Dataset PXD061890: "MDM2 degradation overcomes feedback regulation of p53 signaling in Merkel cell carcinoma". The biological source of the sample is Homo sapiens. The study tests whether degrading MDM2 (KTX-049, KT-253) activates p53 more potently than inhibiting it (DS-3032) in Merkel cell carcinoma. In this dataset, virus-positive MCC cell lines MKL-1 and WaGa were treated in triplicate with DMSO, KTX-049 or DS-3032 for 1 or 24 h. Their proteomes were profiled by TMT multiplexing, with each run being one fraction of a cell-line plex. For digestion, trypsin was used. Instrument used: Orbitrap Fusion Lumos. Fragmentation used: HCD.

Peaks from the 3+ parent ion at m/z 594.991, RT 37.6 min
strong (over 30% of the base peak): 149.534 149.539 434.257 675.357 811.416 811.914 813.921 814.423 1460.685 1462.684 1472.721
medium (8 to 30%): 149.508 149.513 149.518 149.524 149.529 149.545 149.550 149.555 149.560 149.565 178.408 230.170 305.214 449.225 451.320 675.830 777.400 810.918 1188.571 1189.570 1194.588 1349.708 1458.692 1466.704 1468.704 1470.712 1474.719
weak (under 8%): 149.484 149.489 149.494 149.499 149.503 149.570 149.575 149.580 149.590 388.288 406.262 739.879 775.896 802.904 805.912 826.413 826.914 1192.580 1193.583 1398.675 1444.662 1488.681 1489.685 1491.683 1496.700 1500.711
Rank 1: unassigned
Measured neutral mass: 1781.951 Da